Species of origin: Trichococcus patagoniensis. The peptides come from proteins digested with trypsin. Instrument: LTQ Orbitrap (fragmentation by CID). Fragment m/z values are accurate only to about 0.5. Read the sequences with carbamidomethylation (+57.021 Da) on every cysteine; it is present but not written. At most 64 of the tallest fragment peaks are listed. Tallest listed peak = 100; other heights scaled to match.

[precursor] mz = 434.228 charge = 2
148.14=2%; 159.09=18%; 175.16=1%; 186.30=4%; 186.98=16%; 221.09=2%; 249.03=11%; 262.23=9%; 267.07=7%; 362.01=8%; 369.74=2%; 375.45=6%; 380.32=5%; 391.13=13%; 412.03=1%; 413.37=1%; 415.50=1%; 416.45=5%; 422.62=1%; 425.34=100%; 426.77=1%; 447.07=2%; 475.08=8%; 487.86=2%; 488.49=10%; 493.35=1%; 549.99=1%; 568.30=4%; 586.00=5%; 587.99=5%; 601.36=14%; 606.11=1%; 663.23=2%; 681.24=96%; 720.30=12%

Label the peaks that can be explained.
y1: 148.14
y4: 568.30
y5: 681.24
y6^2: 391.13
b2: 186.98
b6: 720.30
y5-H2O: 663.23
a2: 159.09
parent-H2O^2: 425.34

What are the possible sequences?
SVLKYEE, probability 95%

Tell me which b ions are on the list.
b2 and b6.